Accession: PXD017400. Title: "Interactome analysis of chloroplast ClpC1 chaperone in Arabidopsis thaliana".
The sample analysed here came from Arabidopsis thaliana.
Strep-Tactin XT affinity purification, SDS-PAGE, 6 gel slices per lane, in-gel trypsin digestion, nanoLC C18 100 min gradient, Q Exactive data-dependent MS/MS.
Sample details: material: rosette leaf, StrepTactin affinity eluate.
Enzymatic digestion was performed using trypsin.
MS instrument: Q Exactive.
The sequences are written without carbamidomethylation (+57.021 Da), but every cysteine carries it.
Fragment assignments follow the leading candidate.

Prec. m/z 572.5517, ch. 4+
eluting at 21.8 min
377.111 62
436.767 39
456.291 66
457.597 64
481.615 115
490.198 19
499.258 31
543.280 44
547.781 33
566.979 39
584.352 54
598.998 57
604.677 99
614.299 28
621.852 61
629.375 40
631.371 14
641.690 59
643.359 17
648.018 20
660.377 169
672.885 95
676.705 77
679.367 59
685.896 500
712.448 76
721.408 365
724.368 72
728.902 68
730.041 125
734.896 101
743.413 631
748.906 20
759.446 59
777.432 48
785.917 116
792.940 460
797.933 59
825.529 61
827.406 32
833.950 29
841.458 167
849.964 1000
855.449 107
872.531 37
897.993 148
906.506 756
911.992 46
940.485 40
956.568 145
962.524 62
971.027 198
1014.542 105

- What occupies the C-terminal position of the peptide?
  Lysine (K)

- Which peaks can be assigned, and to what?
  660.377 y6; 759.446 y7 +V; 872.531 y8 +I; 436.767 y8++; 685.896 y13++; 457.597 y13+++; 743.413 y14++ +D; 792.940 y15++ +V; 849.964 y16++ +N; 566.979 y16+++; 906.506 y17++ +L; 604.677 y17+++; 971.027 y18++ +E; 1014.542 y19++ +S; 676.705 y19+++; 730.041 y20+++ +C; 547.781 y20++++; 734.896 y14-NH3++; 841.458 y16-NH3++; 897.993 y17-NH3++; 377.111 int. CSE; 490.198 int. CSEL

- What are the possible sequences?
  - VCSELNVDGLRGDIVTNRAAK	0.99